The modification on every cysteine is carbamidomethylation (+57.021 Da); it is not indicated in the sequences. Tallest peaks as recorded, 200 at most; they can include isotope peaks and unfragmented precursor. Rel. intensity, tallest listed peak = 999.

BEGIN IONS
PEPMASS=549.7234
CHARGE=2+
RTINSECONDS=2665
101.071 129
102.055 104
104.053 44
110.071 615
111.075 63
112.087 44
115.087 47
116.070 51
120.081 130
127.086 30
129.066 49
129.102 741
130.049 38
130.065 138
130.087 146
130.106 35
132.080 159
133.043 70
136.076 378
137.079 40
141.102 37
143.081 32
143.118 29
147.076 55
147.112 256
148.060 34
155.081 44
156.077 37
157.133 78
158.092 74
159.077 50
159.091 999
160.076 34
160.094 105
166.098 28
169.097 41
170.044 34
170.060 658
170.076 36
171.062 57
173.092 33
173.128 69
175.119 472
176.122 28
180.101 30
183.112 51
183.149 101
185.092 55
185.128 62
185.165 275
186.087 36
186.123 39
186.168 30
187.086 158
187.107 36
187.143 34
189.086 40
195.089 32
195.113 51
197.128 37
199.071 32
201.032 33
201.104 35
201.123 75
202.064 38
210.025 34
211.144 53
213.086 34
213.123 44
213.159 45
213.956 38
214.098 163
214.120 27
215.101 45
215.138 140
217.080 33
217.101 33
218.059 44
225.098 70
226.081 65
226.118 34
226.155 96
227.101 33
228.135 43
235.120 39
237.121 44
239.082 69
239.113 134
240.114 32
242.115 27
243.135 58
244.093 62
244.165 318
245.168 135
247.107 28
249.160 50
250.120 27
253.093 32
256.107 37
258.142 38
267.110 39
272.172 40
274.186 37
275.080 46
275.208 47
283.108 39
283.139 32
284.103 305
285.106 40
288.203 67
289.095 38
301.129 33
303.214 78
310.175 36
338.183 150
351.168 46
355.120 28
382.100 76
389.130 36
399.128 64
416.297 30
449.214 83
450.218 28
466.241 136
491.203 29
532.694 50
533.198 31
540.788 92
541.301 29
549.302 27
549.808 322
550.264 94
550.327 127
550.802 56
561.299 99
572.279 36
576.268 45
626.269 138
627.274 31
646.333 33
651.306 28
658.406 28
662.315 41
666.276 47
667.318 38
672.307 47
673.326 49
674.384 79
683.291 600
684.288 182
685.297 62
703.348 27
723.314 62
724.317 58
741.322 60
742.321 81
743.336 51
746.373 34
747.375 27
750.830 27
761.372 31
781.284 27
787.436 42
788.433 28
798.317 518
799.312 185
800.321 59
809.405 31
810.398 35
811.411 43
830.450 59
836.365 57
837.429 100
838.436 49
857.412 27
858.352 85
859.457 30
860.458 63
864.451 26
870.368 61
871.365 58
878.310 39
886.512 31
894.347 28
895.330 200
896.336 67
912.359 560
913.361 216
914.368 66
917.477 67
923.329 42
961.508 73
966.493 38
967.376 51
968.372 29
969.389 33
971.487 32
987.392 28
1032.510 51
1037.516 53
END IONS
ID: WNDGCQYR (prob. 99%)
Mods: only the fixed ones; Chemical formula: C46H63N15O15S; Calculated monoisotopic mass: 1097.4349 Da; Precursor mass error: -2.4 ppm; Cleavages seen: 7 of 7; From protein: Uncharacterized protein (DPMN_171461, A0A9D4IFL1); Measured neutral mass: 1097.432 Da
Marked peaks:
101.071,immonium Q
112.087,immonium R-NH3
133.043,immonium C(cam)
136.076,immonium Y
137.079,immonium Y iso1
158.092,y1-NH3
159.091,immonium W
160.094,immonium W iso1
175.119,y1
176.122,y1 iso1
284.103,b2-NH3
285.106,b2-NH3 iso1
301.129,b2
338.183,y2
399.128,b3-NH3
449.214,y3-NH3
450.218,y3-NH3 iso1
466.241,y3
626.269,y4
627.274,y4 iso1
683.291,y5
684.288,y5 iso1
685.297,y5 iso2
781.284,y6-NH3
798.317,y6
894.347,y7-H2O
895.330,y7-NH3
896.336,y7-NH3 iso1
912.359,y7
913.361,y7 iso1
914.368,y7 iso2

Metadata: Origin (species): Dreissena rostriformis bugensis. Experimental condition: material: digestive gland. Digestion: trypsin. Measured on Q Exactive HF-X.